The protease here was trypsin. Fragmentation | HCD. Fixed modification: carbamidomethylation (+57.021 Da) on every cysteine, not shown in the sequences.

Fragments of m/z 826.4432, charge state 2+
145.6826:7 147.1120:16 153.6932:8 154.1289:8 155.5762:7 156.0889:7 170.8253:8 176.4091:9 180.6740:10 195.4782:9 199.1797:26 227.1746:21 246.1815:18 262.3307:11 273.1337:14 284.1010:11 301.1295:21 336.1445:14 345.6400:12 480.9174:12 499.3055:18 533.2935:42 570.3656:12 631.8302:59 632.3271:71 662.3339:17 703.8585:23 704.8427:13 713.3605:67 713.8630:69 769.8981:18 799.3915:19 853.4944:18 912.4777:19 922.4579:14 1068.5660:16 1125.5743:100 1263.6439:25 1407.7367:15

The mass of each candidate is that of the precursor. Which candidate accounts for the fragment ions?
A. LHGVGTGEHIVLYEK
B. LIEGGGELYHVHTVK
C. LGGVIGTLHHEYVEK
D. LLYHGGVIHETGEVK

Answer: D
Matched ions (b and y): 2 for A, 6 for B, 2 for C and 14 for D.

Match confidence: confident, 99%
Annotated peaks: 1125.5743 = y11, 632.3271 = y12++ iso1, 713.8630 = y13++ iso1, 713.3605 = y13++, 631.8302 = y12++, 533.2935 = y5, 199.1797 = a2, 703.8585 = b13++, 301.1295 = YH internal, 227.1746 = b2, 799.3915 = y7, 912.4777 = y8, 769.8981 = y14++, 246.1815 = y2, 853.4944 = b8, 662.3339 = y6, 1068.5660 = y10, 147.1120 = y1, 273.1337 = YH-CO internal, 704.8427 = y13-NH3++